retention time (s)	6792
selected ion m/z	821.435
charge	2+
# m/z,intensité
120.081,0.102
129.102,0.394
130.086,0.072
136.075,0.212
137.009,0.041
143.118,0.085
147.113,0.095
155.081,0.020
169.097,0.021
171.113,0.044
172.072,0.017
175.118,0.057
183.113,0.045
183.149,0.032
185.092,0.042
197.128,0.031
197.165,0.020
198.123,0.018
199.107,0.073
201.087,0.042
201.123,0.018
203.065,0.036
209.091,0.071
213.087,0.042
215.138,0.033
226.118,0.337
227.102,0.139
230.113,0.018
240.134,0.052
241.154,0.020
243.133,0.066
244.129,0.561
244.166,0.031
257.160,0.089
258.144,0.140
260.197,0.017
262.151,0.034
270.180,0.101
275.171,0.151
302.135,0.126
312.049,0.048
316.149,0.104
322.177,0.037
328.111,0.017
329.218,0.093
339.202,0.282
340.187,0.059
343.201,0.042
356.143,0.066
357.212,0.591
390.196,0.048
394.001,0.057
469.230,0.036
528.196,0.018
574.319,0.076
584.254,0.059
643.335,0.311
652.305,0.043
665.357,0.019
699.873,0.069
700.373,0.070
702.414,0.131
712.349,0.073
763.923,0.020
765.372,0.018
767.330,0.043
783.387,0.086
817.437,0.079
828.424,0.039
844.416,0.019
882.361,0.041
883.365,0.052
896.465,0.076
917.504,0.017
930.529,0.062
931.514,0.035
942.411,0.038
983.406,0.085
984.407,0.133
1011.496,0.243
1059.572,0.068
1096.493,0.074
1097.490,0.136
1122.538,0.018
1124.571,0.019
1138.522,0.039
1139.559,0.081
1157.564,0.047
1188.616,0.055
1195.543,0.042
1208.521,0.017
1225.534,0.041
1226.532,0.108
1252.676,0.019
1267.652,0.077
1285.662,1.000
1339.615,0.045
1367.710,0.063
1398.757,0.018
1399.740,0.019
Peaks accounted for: 129.102 [y1-H2O], 130.086 [y1-NH3], 147.113 [y1], 215.138 [int. EI-CO], 226.118 [b2-H2O], 227.102 [b2-NH3], 243.133 [int. EI], 244.129 [b2], 257.160 [y2-H2O], 258.144 [y2-NH3], 275.171 [y2], 329.218 [a3], 339.202 [b3-H2O], 340.187 [b3-NH3], 356.143 [int. PEE], 357.212 [b3], 390.196 [y3], 469.230 [int. IPEE], 574.319 [y5], 584.254 [int. PEEID], 643.335 [y11(2+)], 699.873 [y12(2+)], 700.373 [y12(2+) 13C], 702.414 [y6], 712.349 [b6], 763.923 [y13(2+)], 817.437 [y7], 930.529 [y8], 1059.572 [y9], 1188.616 [y10], 1252.676 [b11], 1267.652 [y11-H2O], 1285.662 [y11], 1367.710 [b12], 1398.757 [y12]
First choice: DKIPEEIDKALDQK
Certainty: 99%
Calculated monoisotopic mass: 1640.8621 Da | Intensity explained: 61% | Stretches of unproven order: A10-L11

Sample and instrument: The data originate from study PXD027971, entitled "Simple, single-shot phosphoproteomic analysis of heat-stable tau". The study covers Macaca mulatta and Rattus norvegicus. Experimental condition: material: dorsolateral prefrontal cortex; time: 25.3 years of age; age group: aged; extract: heat-stable fraction, total lysate (unenriched). The proteins had been digested by trypsin. MS used: Q Exactive.